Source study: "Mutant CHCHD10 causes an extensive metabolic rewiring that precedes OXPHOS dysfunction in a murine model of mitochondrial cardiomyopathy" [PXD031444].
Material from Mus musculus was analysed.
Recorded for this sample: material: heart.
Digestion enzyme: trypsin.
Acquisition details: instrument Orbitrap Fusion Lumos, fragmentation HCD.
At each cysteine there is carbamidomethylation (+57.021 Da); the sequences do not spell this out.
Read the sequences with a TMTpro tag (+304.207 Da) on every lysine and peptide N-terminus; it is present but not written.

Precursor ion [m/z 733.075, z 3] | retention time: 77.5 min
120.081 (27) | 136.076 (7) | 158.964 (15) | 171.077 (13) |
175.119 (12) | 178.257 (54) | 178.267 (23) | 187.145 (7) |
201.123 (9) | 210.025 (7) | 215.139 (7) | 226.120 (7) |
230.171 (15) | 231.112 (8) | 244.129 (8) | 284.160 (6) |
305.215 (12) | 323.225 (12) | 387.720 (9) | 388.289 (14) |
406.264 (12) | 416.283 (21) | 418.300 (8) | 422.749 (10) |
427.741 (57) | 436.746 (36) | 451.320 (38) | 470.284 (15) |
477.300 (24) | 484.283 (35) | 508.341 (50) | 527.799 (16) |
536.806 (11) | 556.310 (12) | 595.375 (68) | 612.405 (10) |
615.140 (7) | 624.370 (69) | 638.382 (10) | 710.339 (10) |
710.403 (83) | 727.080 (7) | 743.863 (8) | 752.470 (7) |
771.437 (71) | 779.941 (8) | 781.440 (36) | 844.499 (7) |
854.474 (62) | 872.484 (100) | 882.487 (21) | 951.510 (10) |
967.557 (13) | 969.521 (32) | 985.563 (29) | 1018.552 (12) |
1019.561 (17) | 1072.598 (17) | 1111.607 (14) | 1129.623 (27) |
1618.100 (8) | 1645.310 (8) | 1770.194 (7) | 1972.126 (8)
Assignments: 451.320 is y1+ | 508.341 is y2+ | 595.375 is y3+ | 710.403 is y4+ | 781.440 is y5+ | 882.487 is y6+ | 969.521 is y7+ | 406.264 is b1+ | 477.300 is b2+ | 624.370 is b3+ | 771.437 is b4+ | 872.484 is b5+ | 985.563 is b6+ | 1072.598 is b7+ | 1129.623 is b8+ | 951.510 is y7-H2O+ | 854.474 is b5-H2O+ | 967.557 is b6-H2O+ | 1111.607 is b8-H2O+ | 187.145 is internal TI-CO | 201.123 is internal IS | 215.139 is internal TI | 226.120 is internal SGV-H2O | 244.129 is internal SGV | 120.081 is imm. F | 305.215 is cleaved tag
Candidate: TAFFTISGVSTADSGK
Confidence: secure
Modified residues: only the fixed ones; Elemental formula: C86[13C]14H159N19[15N]4O31; Monoisotopic mass: 2196.1923 Da; Bond coverage: 15 of 15; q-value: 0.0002; Protein match: Myomesin-1 (Myom1, Q62234); Species: Mus musculus; Neutral mass: 2196.203 Da